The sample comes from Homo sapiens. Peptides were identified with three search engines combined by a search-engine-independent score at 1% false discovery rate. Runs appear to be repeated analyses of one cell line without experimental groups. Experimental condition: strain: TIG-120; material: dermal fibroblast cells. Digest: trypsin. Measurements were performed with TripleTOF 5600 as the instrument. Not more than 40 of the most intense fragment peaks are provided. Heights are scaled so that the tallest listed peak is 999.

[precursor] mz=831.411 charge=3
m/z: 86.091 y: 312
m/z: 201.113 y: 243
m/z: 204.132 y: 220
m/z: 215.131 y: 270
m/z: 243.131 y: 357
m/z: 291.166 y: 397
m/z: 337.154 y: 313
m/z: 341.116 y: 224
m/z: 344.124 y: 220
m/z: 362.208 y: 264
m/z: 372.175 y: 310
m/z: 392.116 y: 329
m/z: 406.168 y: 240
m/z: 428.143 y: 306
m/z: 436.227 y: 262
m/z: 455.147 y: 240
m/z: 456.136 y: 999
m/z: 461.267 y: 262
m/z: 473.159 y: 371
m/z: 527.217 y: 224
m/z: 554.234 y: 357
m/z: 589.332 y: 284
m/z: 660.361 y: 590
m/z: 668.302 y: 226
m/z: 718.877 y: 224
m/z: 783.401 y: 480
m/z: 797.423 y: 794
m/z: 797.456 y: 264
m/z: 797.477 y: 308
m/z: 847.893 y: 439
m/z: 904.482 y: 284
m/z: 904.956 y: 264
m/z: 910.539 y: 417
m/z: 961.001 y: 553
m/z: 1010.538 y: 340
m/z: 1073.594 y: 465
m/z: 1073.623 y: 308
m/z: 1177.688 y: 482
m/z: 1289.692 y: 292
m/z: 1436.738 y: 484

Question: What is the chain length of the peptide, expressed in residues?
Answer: Peptide length = 23 residues.

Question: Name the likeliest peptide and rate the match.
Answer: DGNGEVLLEEFSEYIHAQVASGK [firm, 99%]

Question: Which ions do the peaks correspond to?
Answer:
204.132	y2 +GK
291.166	y3 +S
362.208	y4 +A
461.267	y5 +V
589.332	y6 +Q
660.361	y7 +A
797.423	y8 +H
1073.594	y10 +YI
1436.738	y13 +FSE
847.893	y15^2+ +EE
961.001	y17^2+ +LL
1010.538	y18^2+ +V
344.124	b4
473.159	b5 +E
455.147	b5-H2O
456.136	b5-NH3
372.175	internal LEE
527.217	internal FSEY